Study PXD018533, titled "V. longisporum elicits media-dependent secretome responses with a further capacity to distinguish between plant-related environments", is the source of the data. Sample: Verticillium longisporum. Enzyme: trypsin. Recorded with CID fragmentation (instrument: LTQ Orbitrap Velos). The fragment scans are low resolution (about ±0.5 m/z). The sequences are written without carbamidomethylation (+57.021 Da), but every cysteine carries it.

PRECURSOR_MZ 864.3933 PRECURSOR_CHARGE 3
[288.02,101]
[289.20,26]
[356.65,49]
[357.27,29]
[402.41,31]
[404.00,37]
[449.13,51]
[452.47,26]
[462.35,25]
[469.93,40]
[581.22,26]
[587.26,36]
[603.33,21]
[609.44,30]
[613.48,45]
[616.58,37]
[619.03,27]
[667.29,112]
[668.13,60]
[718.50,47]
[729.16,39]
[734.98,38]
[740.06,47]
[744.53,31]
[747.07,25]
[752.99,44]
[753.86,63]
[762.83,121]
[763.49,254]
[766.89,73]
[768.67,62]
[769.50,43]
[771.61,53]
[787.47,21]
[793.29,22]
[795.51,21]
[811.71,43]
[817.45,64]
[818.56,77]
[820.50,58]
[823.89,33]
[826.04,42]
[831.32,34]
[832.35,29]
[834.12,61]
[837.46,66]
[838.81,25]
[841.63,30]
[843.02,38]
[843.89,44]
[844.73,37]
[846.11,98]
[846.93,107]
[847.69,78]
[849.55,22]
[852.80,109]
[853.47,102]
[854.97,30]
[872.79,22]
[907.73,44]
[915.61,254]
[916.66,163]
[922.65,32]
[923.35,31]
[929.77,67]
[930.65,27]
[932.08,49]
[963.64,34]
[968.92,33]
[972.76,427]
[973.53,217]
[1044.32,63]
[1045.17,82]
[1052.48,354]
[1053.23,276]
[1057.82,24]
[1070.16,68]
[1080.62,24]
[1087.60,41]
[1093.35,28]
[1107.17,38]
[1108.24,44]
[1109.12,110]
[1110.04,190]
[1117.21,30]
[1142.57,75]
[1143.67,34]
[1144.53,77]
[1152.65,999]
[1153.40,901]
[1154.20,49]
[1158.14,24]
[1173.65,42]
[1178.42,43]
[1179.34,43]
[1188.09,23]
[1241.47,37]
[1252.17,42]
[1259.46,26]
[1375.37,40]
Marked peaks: 718.50 = y8, 667.29 = y13 2+, 915.61 = y18 2+, 972.76 = y19 2+ +N, 1052.48 = y20 2+ +C, 1109.12 = y21 2+ +L, 1152.65 = y22 2+ +S, 288.02 = b2 +TW, 1087.60 = b9, 1144.53 = b10 +G, 1259.46 = b11 +D
Peptide matches:
1. TWSLCNPVEGDDCKPNPAFGGAAK, 99%
Chemical formula: C111H167N31O37S2
Theoretical neutral mass: 2590.1581 Da
Backbone bonds with an ion: 9 of 23
Precursor neutral mass: 2590.158 Da